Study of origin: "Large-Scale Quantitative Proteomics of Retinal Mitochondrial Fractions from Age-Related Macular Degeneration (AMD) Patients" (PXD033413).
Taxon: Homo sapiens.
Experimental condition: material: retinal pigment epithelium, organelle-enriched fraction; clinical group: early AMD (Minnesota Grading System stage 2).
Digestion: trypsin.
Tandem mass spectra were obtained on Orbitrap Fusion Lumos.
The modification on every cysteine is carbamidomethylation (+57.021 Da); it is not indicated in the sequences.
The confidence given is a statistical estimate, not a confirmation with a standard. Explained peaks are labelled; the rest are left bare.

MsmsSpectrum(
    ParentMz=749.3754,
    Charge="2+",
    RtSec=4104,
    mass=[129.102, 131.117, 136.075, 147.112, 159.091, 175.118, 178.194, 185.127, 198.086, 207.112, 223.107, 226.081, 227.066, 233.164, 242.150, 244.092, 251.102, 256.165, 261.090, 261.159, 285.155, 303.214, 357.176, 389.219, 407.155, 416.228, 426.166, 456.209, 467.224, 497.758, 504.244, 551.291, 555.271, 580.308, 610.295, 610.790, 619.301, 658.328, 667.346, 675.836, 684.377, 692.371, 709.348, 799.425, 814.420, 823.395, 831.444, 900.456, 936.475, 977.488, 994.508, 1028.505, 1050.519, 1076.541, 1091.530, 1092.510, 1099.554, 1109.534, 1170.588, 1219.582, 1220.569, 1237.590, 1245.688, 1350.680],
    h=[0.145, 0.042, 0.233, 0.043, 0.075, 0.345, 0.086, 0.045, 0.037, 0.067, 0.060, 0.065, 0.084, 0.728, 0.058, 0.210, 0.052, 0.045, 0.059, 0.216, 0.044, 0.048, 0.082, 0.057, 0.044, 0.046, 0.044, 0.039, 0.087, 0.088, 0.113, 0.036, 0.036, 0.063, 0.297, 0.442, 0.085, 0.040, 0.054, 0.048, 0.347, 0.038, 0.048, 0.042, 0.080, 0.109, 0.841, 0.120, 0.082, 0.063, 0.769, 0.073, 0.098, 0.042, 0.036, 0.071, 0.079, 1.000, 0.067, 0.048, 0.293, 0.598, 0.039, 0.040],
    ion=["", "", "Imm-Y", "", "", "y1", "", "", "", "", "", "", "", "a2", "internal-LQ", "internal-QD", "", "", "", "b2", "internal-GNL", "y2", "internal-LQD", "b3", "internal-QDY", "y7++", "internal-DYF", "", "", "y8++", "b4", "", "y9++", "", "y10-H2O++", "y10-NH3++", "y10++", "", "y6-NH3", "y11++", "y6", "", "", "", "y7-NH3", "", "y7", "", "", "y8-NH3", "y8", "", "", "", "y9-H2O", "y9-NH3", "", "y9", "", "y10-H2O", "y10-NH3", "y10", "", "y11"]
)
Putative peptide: FLQDYFD(-h2o)GNLKR
Certainty: 85%
Other candidates: none of these (15%)
Mods: dehydration on D7; Precursor mass error: -3.3 ppm; Matched intensity: 79%; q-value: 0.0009; Species: Homo sapiens; Residues whose order the peaks leave open: D7-L10